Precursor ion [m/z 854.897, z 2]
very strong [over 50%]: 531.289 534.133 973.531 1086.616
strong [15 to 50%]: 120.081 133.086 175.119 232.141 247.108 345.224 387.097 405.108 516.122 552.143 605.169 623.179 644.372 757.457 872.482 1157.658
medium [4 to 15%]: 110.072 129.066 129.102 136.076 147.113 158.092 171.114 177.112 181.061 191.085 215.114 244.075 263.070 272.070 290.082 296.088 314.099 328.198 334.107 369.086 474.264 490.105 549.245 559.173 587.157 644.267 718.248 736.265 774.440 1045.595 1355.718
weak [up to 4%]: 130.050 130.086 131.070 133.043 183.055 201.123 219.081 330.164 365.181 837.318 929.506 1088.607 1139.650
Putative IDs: {"[Formyl]-TC[Carbamidomethyl]DM[Oxidation]ALTDLLGELGR": "85%", "T[Formyl]C[Carbamidomethyl]DM[Oxidation]ALTDLLGELGR": "5%"}
The doubt is over which residue is modified.
Modifications: formylation on the N-terminus, carbamidomethylation on C2 and oxidation on M4
Monoisotopic mass: 1707.7808 Da
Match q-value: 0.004
Precursor neutral mass: 1707.779 Da
Ions assigned (first sequence):
m/z 175.119: y1
m/z 232.141: y2
m/z 345.224: y3
m/z 474.264: y4
m/z 531.289: y5
m/z 644.372: y6
m/z 757.457: y7
m/z 872.482: y8
m/z 973.531: y9
m/z 1086.616: y10
m/z 1157.658: y11
m/z 130.050: b1
m/z 290.082: b2
m/z 405.108: b3
m/z 552.143: b4
m/z 623.179: b5
m/z 736.265: b6
m/z 837.318: b7
m/z 158.092: y1-NH3
m/z 215.114: y2-NH3
m/z 328.198: y3-NH3
m/z 1139.650: y11-H2O
m/z 1355.718: y13-CH4SO
m/z 272.070: b2-H2O
m/z 387.097: b3-H2O
m/z 534.133: b4-H2O
m/z 605.169: b5-H2O
m/z 718.248: b6-H2O
m/z 171.114: int. LG
m/z 191.085: int. M[Oxidation]A-CO
m/z 219.081: int. M[Oxidation]A
m/z 263.070: int. DM[Oxidation]
m/z 330.164: int. LTD
m/z 334.107: int. DM[Oxidation]A
m/z 133.043: C(cam) immonium

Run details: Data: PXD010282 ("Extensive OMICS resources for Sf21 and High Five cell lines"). Species listed for the study: Spodoptera frugiperda and Trichoplusia ni. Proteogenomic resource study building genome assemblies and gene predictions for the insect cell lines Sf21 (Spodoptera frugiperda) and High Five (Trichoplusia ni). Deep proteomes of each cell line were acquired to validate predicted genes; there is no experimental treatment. Recorded for this sample: strain: Sf21; material: cells; extract: tryptic peptides, high pH reversed-phase prefractionated; method: MaxQuant Andromeda peak list, HCD FTMS. Proteolysis was carried out with trypsin. These are deconvoluted peaks, so an ion of higher charge, the precursor included, can appear at its 1+ m/z.